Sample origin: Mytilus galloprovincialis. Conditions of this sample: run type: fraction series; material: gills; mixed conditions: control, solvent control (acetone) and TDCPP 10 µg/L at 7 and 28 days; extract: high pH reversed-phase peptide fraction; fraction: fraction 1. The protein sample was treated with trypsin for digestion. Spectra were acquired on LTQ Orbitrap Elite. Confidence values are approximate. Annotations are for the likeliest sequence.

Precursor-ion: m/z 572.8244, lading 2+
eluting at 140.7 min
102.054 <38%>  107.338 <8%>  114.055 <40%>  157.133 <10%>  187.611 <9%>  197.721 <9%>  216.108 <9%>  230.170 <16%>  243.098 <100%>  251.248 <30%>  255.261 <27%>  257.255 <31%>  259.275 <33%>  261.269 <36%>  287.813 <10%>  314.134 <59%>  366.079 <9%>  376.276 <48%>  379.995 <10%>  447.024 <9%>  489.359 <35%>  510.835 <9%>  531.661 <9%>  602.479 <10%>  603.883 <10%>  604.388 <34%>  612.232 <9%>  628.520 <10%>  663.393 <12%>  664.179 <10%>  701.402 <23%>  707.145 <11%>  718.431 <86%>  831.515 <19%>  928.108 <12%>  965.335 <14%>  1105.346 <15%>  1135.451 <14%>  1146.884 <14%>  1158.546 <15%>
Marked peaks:
376.28 y_1
489.36 y_2
604.39 y_3
718.43 y_4
831.52 y_5
114.06 b_1
243.10 b_2
314.13 b_3
701.40 y_4-NH3
102.05 imm E
230.17 cleaved tag
Peptide call: [+42.0106]-AEALNDLK[+229.1629] [0.99]
Modifications: acetylation on the N-terminus and a TMT 6/10/11-plex tag on K8
Error: +0.4 ppm
Explained intensity: 54%
Backbone bonds with an ion: 7 of 7
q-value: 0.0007
Protein match: Alpha/beta hydrolase fold-3 domain-containing protein (MGAL_10B028443, A0A8B6FEK5)
Protein positions: 2-9
Taxon: Mytilus galloprovincialis
Order not fixed by the main ion series: none